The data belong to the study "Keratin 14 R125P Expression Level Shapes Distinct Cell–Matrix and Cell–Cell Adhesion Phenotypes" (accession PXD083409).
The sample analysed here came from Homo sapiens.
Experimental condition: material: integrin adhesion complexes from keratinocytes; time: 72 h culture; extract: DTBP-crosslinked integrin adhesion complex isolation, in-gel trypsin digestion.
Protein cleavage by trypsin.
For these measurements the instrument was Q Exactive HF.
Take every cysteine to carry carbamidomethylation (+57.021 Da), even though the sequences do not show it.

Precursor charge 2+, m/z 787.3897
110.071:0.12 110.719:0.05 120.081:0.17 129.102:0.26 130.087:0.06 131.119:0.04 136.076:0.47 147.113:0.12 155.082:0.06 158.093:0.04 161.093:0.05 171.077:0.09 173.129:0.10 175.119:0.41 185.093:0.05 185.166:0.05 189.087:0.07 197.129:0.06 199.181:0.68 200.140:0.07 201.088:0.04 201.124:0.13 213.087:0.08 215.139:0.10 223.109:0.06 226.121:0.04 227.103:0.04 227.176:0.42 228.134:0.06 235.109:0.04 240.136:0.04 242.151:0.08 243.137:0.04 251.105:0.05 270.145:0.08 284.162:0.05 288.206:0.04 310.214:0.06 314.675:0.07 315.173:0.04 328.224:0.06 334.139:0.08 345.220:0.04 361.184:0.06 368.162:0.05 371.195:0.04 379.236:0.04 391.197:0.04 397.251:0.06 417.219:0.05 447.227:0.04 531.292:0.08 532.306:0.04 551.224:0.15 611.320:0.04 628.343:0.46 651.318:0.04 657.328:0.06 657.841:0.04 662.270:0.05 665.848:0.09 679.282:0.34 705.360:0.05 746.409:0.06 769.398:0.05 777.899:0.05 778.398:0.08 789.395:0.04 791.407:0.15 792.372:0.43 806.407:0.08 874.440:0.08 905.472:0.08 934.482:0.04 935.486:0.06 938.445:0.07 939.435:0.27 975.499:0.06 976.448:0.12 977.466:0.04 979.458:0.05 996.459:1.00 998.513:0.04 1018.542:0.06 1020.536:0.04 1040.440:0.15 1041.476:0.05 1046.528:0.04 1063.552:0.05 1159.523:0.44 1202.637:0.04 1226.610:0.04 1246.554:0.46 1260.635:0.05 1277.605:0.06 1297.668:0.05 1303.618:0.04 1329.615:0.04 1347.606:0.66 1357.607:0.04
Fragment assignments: 120.081: imm F | 136.076: imm Y | 158.093: y1-NH3 | 161.093: int(TS-CO) | 171.077: int(TS-H2O) | 175.119: y1 | 189.087: int(TS) | 197.129: int(LT-H2O) | 199.181: a2 | 215.139: int(LT) | 223.109: int(SY-CO) | 227.176: b2 | 242.151: int(IQ) | 251.105: int(SY) | 310.214: b3-H2O | 328.224: b3 | 368.162: int(YGF) | 391.197: y3 | 551.224: y4 | 679.282: y5 | 792.372: y6 | 939.435: y7 | 996.459: y8 | 1159.523: y9 | 1246.554: y10 | 1347.606: y11
Call: LLTSYGFIQCSER
Reliability: 0.99
Alternative assignments: nothing close
Elemental formula: C69H108N18O22S | Calculated monoisotopic mass: 1572.7606 Da | Explained intensity: 57% | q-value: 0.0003 | Species: Homo sapiens | Order taken from the database: S11-E12